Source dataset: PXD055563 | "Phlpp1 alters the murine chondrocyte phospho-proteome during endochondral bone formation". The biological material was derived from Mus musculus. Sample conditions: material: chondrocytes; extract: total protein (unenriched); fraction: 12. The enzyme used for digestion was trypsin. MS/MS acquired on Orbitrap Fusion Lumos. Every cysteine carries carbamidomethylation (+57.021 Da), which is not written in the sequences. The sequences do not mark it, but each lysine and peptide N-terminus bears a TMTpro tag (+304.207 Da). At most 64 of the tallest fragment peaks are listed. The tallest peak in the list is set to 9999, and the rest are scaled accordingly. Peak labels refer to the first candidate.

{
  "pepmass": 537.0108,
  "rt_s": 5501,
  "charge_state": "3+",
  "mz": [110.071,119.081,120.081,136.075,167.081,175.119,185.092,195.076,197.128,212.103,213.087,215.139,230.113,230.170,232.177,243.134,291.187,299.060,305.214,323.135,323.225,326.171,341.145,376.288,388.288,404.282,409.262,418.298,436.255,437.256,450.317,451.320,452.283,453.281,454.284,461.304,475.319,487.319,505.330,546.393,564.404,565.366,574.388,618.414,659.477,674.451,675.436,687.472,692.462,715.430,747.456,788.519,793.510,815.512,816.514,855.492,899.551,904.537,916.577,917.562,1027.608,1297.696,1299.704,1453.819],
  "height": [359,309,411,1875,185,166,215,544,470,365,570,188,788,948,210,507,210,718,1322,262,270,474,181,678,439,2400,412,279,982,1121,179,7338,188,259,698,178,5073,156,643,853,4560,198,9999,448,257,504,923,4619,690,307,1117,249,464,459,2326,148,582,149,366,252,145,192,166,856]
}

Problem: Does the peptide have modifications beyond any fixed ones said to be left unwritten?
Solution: No, there is none to report.

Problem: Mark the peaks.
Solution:
y1 +K 451.320
y2 +L 564.404
y3 +Q 692.462
y4 +T 793.510
b1 +V 404.282
b2 +A 475.319
b3 +V 574.388
b4 +L 687.472
b5 +E 816.514
b6 +T 917.562
y3-18 674.451
y3-17 675.436
y5-18 904.537
b6-18 899.551
b7-18 1027.608
a1 376.288
a3 546.393
a4 659.477
a5 788.519
int(TQ-18) 212.103
int(LE-28) 215.139
int(TQ) 230.113
int(LE) 243.134
tag ion 305.214

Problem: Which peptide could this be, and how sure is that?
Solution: VAVLETQLK
Probability: 99%